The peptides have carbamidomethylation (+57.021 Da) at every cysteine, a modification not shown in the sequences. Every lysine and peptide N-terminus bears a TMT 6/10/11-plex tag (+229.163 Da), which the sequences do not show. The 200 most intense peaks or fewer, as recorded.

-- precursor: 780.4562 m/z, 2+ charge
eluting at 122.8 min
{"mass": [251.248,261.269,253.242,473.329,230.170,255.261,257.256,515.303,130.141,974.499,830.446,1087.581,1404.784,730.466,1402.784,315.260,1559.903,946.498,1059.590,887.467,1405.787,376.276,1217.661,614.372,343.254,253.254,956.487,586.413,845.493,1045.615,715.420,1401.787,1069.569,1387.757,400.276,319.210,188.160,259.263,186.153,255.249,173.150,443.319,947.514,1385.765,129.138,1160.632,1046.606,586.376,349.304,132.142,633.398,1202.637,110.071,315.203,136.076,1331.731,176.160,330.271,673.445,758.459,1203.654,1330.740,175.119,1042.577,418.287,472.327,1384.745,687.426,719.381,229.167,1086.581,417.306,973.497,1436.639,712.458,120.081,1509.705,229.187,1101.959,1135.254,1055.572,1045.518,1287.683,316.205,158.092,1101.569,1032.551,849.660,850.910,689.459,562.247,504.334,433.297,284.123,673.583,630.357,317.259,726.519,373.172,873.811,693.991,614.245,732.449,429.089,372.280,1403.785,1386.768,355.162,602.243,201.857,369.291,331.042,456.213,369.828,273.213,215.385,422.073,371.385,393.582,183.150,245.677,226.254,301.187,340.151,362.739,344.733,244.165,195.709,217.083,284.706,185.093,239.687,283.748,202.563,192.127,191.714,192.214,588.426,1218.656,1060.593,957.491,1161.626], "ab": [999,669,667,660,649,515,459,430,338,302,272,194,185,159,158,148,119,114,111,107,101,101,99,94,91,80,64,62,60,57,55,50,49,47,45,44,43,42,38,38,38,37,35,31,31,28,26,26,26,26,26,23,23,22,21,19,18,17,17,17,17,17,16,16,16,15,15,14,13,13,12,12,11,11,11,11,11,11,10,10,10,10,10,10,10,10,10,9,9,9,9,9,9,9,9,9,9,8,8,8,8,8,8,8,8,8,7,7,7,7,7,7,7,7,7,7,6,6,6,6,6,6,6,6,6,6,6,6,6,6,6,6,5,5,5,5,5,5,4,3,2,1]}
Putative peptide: IGDVTDGSLPK (firm, 99%)
Formula: C63[13C]8H120N14[15N]2O22 | Error: +0.4 ppm | Intensity explained: 45% | Order not shown by the fragments: none
Annotated peaks: y1 = 376.28, y2 = 473.33, y3 = 586.41, y4 = 673.45, y5 = 730.47, y6 = 845.49, y8 = 1045.62, y9 = 1160.63, y10 = 1217.66, b1 = 343.25, b2 = 400.28, b3 = 515.30, b4 = 614.37, b5 = 715.42, b6 = 830.45, b7 = 887.47, b8 = 974.50, b9 = 1087.58, y5-H2O = 712.46, b8-H2O = 956.49, b9-H2O = 1069.57, a1 = 315.26, a2 = 372.28, a4 = 586.38, a5 = 687.43, a9 = 1059.59, precursor = 1559.90, int. GDVT = 373.17, cleaved tag = 230.17, reporter ion = 129.14, reporter ion = 130.14, b8-H2O isotope = 957.49, a9 isotope = 1060.59, y9 isotope = 1161.63, y10 isotope = 1218.66

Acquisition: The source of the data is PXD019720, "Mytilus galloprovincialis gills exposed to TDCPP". In terms of species, the sample is from Mytilus galloprovincialis. Sample details: run type: fraction series; material: gills; mixed conditions: control, solvent control (acetone) and TDCPP 10 µg/L at 7 and 28 days; extract: high pH reversed-phase peptide fraction; fraction: fraction 4. Cleaved with trypsin. The instrument was LTQ Orbitrap Elite.